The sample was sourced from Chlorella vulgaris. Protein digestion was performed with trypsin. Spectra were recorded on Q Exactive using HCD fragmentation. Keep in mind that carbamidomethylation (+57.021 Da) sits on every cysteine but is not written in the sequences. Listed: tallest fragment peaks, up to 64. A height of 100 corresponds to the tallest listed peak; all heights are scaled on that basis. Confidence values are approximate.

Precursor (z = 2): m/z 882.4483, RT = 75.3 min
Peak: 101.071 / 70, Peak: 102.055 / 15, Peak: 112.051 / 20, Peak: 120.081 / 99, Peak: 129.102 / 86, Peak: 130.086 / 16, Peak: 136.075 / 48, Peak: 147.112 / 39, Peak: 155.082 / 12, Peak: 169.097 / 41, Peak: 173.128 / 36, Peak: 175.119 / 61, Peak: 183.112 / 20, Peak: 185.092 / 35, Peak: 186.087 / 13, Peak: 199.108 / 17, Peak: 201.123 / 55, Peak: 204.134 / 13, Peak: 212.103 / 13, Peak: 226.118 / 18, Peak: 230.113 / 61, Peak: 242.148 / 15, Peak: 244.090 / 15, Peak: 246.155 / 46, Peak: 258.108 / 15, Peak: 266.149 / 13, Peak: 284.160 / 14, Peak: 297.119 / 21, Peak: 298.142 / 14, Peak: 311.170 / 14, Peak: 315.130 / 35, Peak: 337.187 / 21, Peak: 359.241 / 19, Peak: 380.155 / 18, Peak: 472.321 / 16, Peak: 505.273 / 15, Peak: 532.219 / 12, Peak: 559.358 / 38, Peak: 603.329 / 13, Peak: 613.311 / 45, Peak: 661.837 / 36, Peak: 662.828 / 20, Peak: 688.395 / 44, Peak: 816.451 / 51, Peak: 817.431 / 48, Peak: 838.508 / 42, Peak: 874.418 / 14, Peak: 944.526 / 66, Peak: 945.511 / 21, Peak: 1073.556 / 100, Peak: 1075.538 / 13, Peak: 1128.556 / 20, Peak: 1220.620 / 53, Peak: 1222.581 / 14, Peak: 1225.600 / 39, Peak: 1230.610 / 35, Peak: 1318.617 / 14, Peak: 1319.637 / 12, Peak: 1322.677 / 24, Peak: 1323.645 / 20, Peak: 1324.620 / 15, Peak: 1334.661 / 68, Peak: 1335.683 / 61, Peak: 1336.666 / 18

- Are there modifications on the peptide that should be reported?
  None to report.

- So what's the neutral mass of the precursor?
  1762.882 Da; that is (m/z − 1.00728) times 2.

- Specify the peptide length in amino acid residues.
  Number of residues: 15.

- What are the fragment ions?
  101.071 = imm(Q); 102.055 = imm(E); 120.081 = imm(F); 173.128 = a2; 175.119 = y1; 183.112 = b2-H2O; 201.123 = b2; 246.155 = y2; 284.160 = b3-H2O; 359.241 = y3; 472.321 = y4; 559.358 = y5; 688.395 = y6; 816.451 = y7; 944.526 = y8; 1073.556 = y9; 1220.620 = y10; 1334.661 = y11

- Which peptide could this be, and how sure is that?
  1. VTTQNFEQQESLLAR - 0.99

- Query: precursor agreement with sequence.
  We calculate m/z 882.4498, so the error is -1.7 ppm.

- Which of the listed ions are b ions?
  b2.

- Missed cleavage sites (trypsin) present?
  No, none.

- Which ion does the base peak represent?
  The ion observed at m/z 1073.556 is y9. It represents the last 9 residues (EQQESLLAR), charge 1+.